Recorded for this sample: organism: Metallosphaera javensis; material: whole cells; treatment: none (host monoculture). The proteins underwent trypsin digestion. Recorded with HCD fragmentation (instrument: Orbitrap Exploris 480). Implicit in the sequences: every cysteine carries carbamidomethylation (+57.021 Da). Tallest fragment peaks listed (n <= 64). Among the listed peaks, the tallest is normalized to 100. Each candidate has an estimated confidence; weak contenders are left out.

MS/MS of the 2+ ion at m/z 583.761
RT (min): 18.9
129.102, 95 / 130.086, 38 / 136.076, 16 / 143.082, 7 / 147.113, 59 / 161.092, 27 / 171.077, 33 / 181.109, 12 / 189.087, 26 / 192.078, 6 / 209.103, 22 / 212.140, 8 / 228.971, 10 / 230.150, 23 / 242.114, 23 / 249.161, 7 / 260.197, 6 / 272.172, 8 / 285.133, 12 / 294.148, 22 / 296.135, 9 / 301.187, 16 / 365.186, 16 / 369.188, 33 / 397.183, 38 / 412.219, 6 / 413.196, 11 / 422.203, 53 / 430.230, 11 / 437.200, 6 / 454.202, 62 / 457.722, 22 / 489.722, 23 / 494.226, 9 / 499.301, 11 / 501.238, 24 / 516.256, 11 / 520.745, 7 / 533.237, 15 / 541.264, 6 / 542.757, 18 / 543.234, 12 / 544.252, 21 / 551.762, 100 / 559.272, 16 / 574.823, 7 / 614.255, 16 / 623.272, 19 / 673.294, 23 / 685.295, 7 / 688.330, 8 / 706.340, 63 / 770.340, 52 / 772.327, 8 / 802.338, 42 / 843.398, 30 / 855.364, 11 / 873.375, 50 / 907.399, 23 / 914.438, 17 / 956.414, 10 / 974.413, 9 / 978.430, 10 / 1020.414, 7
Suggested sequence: TSAHFEEAM[+15.9949]K (99%)
Modified residues: oxidation on M9 | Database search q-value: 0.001 | Specificity: one end was not made by the enzyme | Residues the ladder does not order: none
Assignments: 147.113 y1; 294.148 y2; 365.186 y3; 494.226 y4; 623.272 y5; 770.340 y6; 907.399 y7; 454.202 y7++; 978.430 y8; 489.722 y8++; 533.237 y9++; 189.087 b2; 397.183 b4; 544.252 b5; 673.294 b6; 802.338 b7; 873.375 b8; 1020.414 b9; 129.102 y1-H2O; 130.086 y1-NH3; 230.150 y2-CH4SO; 301.187 y3-CH4SO; 430.230 y4-CH4SO; 559.272 y5-CH4SO; 706.340 y6-CH4SO; 843.398 y7-CH4SO; 422.203 y7-CH4SO++; 914.438 y8-CH4SO; 457.722 y8-CH4SO++; 501.238 y9-CH4SO++; 171.077 b2-H2O; 242.114 b3-H2O; 855.364 b8-H2O; 956.414 b9-CH4SO; 161.092 a2; 369.188 a4; 516.256 a5; 551.762 parent-CH4SO++; 181.109 int(AH-CO); 209.103 int(AH); 285.133 int(HF); 296.135 int(SAH)